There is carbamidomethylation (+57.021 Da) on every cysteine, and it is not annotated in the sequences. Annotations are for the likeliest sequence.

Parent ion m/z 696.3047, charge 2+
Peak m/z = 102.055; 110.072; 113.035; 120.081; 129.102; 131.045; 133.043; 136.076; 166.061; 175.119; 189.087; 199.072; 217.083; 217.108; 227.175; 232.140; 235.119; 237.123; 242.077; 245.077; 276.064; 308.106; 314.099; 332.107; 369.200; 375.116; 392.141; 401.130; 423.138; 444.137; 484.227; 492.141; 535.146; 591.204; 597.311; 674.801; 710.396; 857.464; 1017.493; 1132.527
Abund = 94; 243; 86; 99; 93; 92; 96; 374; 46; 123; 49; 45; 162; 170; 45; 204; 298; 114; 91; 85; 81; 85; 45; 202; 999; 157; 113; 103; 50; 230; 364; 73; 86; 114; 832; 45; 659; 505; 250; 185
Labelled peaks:
  175.119 y1
  232.140 y2
  369.200 y3
  484.227 y4
  597.311 y5
  710.396 y6
  857.464 y7
  1017.493 y8
  1132.527 y9
  131.045 b1
  375.116 b3
  535.146 b4
  242.077 b2-H2O
  217.083 internal ED-CO
  227.175 internal IL
  245.077 internal ED
  276.064 internal DC
  308.106 internal CF
  102.055 Imm-E
  110.072 Imm-H
  120.081 Imm-F
  133.043 Imm-C(cam)
Best hit: (carb)-SEDCFILDHGR - 90%
Backbone bonds with an ion: 10 of 10; Order taken from the database: none

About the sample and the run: Digestion: trypsin. The mass spectrometer used for acquisition was Q Exactive Plus.